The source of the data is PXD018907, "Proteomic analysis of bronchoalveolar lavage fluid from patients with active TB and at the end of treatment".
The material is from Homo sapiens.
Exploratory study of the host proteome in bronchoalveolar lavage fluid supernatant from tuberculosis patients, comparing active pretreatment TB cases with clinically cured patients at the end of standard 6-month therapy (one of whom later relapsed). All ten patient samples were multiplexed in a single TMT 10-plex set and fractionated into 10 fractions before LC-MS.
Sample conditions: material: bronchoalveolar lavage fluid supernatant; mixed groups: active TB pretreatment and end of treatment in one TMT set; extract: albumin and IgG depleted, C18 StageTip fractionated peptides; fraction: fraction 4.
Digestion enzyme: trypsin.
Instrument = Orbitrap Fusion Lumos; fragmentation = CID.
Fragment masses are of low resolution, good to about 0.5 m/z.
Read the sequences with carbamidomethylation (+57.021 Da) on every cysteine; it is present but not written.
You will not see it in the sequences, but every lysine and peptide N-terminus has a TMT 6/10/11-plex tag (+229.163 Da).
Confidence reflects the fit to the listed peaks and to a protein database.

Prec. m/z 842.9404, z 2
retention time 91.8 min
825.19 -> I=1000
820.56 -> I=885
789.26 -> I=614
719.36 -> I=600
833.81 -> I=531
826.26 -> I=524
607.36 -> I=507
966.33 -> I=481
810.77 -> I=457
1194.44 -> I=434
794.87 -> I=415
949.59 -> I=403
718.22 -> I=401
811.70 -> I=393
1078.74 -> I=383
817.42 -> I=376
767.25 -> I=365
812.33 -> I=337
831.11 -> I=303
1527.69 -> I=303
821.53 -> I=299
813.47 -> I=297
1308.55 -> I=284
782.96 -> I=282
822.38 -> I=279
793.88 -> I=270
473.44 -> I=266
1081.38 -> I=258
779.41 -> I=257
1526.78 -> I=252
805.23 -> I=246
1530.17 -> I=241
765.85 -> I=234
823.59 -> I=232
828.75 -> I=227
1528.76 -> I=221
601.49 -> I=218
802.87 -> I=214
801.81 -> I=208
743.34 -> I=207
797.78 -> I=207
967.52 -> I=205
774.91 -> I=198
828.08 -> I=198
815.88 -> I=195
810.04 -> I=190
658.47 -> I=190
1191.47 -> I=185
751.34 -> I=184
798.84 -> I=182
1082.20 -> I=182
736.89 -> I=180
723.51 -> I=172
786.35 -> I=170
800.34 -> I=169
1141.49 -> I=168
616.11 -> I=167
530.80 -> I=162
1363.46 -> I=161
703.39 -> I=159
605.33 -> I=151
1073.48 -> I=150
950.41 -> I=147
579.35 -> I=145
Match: FNLDTEELTAFR, probability 0.99
Precursor error: -0.5 ppm | Intensity explained: 32% | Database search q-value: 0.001 | Protein: Integrin alpha-X (ITGAX, P20702) | Location: 20-31 | Species: Homo sapiens | Precursor neutral mass: 1683.866 Da
Peaks accounted for:
473.44: b2-H2O
607.36: y5
719.36: b4
820.56: b5
821.53: b5 13C
833.81: parent-H2O++
949.59: b6
950.41: b6 13C
966.33: y8
967.52: y8 13C
1078.74: b7
1081.38: y9
1082.20: y9 13C
1191.47: b8
1194.44: y10
1308.55: y11